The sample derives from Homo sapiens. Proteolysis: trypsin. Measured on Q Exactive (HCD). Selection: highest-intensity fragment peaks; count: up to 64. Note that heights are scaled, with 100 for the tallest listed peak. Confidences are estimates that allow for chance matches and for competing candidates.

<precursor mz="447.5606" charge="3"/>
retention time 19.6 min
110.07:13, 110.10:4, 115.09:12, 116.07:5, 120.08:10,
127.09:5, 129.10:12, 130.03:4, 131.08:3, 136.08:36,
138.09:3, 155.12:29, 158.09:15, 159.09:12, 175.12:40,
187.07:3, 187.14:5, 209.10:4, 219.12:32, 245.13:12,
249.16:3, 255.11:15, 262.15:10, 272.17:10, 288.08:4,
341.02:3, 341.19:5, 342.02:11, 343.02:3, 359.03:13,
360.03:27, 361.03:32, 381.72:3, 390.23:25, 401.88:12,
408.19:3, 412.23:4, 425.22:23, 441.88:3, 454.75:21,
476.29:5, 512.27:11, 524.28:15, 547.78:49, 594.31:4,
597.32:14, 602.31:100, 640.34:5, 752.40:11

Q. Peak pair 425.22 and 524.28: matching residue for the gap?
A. The residue mass of valine (V) is 99.07, which matches the gap of 99.06.

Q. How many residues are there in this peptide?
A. Residues: 11.

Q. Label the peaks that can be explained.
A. y(1) (175.12), y(2) (262.15), y(3) (425.22), y(4) (524.28), y(6) (752.40), y(7)²⁺ (454.75), y(8)²⁺ (512.27), y(9)²⁺ (547.78), y(10)²⁺ (597.32), y(1)-NH3 (158.09), y(2)-NH3 (245.13), y(3)-NH3 (408.19), a(2) (219.12), p-NH3³⁺ (441.88), internal-AD (187.07), imm(Y) (136.08)

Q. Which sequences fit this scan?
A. M(+15.99)VADRVEVYSR, secure, 99%

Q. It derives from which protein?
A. Heat shock protein 75 kDa, mitochondrial (TRAP1, Q12931), residues 210 to 220.

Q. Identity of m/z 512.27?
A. m/z 512.27 represents y(8)²⁺, namely the last 8 residues (DRVEVYSR), charge 2+.